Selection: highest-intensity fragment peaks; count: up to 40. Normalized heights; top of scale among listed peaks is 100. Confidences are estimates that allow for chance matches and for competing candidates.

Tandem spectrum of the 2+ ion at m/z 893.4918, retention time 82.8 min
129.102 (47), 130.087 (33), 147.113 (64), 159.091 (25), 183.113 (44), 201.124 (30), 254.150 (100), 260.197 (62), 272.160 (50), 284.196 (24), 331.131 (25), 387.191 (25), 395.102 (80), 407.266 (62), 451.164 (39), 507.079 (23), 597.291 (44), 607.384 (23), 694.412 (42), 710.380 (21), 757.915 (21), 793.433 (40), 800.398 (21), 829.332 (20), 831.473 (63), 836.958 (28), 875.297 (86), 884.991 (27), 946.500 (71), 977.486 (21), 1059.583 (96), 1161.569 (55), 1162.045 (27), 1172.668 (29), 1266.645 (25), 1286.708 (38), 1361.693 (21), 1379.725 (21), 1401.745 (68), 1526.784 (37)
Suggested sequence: LSALDNLLN(deam)HSSIFLK
Confidence: very strong, 99%
Elemental formula: C81H132N20O25
Share of listed intensity explained: 66%
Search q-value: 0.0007
Measured neutral mass: 1784.969 Da
Marked peaks:
y1: 147.113
y2: 260.197
y3: 407.266
y5: 607.384
y6: 694.412
y7: 831.473
y8: 946.500
y9: 1059.583
y10: 1172.668
y11: 1286.708
y12: 1401.745
y13(2+): 757.915
y14(2+): 793.433
b2: 201.124
b3: 272.160
b13: 1379.725
b14: 1526.784
y1-18: 129.102
y1-17: 130.087
b2-18: 183.113
b3-18: 254.150
b6-17: 597.291
int SALD: 387.191

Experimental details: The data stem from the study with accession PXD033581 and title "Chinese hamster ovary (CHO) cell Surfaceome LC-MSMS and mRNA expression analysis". The sample under study is from Cricetulus griseus. Experimental condition: strain: CHO cells; material: cells; extract: cell surface capture N-glycopeptides (biotin hydrazide, streptavidin, PNGaseF release). Proteins were cut into peptides with trypsin. Spectra were acquired on Q Exactive HF-X.